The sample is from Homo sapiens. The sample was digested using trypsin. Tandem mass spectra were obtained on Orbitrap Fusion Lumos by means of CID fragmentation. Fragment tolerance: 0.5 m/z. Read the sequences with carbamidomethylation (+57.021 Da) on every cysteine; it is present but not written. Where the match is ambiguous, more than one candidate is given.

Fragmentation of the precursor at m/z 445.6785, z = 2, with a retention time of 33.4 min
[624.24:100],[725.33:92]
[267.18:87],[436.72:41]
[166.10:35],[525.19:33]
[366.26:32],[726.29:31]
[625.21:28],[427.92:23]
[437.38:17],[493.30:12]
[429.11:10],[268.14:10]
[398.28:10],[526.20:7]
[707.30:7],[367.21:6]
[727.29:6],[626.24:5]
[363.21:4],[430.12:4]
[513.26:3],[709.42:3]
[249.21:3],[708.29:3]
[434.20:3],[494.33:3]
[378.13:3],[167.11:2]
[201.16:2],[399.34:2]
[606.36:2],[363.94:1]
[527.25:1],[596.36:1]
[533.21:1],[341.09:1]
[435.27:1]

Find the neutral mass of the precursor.
The calculation (m/z − 1.00728) × 2 returns 889.342 Da.

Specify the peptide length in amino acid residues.
Residues: 7.

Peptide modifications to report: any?
No reportable modification.

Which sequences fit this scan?
GCCFVTF, 98%

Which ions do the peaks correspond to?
{"166.10": "y1", "249.21": "y2-H2O", "267.18": "y2", "366.26": "y3", "367.21": "y3 isotope", "378.13": "b3", "436.72": "precursor-H2O++", "513.26": "y4", "525.19": "b4", "526.20": "b4 isotope", "624.24": "b5", "625.21": "b5 isotope", "707.30": "b6-H2O", "725.33": "b6", "726.29": "b6 isotope"}